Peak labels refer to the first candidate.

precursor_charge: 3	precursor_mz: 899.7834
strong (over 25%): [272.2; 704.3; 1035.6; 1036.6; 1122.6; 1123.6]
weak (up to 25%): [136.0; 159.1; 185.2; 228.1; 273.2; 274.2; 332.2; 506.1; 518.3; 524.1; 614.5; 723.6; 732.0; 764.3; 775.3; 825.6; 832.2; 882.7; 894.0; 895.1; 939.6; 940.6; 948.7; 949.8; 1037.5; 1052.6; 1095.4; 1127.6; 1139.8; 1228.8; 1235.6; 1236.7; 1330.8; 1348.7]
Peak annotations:
y2 +PR	272.2
y6	704.3
y7 +A	775.3
y9 +PY	1035.6
y9²⁺	518.3
b4	524.1
b11	1348.7
b19²⁺	1127.6
y3-H2O²⁺	185.2
b4-H2O	506.1
b11-H2O	1330.8
y13²⁺ or b12²⁺	732.0
y10 or b9	1122.6
y11 or b10	1235.6
prec-H2O³⁺	894.0
immonium Y	136.0
immonium W	159.1
y9 iso1	1036.6
Top candidate: WSSYPPKEFILNISPYAPYGDPR
Confidence: 99%
PTMs: none
Mass error: +0.3 ppm
Intensity explained: 60%
Bond coverage: 7 of 22
Measured neutral mass: 2696.328 Da
Order not shown by the fragments: W1-Y4, P5-L11, N12-S14, P15-Y16, P18-Y19, G20-D21, P22-R23

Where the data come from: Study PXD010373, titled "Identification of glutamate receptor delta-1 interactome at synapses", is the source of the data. The sample comes from Mus musculus. Experimental condition: strain: Swiss; material: brain synaptic membrane fraction; time: postnatal day 15; extract: immunoprecipitation, on-bead tryptic digest. The enzyme used for digestion was trypsin. Tandem mass spectra were obtained on Orbitrap Fusion Lumos by means of HCD fragmentation. Fragments were measured at unit resolution, so match them within 0.5 m/z.